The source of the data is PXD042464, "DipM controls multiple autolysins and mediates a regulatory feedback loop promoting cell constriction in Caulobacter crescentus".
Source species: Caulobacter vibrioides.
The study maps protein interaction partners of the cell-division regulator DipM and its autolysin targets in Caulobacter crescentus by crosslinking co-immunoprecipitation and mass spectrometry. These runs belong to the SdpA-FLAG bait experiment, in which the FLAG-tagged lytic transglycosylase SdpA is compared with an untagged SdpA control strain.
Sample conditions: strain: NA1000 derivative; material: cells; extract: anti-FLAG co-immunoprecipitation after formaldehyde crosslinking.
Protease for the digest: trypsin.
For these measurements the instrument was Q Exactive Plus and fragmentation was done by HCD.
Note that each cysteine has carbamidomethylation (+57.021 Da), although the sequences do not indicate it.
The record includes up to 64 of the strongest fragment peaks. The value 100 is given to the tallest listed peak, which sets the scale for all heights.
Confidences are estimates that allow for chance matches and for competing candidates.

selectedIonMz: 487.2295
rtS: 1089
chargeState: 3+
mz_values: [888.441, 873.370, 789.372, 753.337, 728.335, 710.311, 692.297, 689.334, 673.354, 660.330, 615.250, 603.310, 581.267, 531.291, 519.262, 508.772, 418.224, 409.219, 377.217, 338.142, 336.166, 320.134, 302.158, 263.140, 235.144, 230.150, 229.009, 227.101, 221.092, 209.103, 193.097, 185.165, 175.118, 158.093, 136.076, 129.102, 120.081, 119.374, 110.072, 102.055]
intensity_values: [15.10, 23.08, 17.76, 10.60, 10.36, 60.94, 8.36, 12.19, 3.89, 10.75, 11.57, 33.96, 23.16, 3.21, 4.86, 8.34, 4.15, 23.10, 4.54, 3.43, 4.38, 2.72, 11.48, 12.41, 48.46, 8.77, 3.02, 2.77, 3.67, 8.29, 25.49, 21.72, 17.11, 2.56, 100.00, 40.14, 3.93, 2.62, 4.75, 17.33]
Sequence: HAEYNLEPETTR (highly likely, 90%)
Calculated mass: 1458.6739 Da; Error: -5.0 ppm; Intensity explained: 36%; Bonds covered: 7 of 11; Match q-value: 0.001; Protein match: Pirin-like protein CC_1473 (CC_1473, P58113); Order not fixed by the main ion series: H1-A2, Y4-N5, P8-E9
Peak annotations: immonium Y = 136.076 | y5 = 603.310 | immonium E = 102.055 | y1 = 175.118 | b5 = 615.250 | y5++ = 302.158 | b6 = 728.335 | b2 = 209.103 | immonium H = 110.072 | y3 = 377.217 | b3 = 338.142 | b3-H2O = 320.134 | y1-NH3 = 158.093
Probable co-eluting peptide: VYEGDFSR (2+), giving b2 = 263.140 | y3 = 409.219 | y5 = 581.267 | y6 = 710.311 | y7 = 873.370